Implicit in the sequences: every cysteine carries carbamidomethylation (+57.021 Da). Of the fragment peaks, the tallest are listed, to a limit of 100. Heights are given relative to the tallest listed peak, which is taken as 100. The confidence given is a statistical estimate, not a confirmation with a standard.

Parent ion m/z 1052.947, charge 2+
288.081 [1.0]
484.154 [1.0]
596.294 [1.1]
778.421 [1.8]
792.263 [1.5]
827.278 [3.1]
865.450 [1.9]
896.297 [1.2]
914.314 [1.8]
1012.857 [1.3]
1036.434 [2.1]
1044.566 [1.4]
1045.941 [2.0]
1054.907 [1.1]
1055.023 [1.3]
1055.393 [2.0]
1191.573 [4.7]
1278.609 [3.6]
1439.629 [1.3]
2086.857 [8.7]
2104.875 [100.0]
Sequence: GCQSSFCSPDNSNTQIFR
Est. probability: 0.60
Close rivals: another sequence or form (0.40)
Peak labels: precursor at 2104.875; y10 at 1191.573; y11 at 1278.609; b7 at 827.278; y7 at 865.450; y6 at 778.421; b8 at 914.314; b8-H2O at 896.297; y10++ at 596.294

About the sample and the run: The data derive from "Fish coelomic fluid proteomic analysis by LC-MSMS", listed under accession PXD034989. Enzyme: trypsin. Spectra were acquired on timsTOF Pro.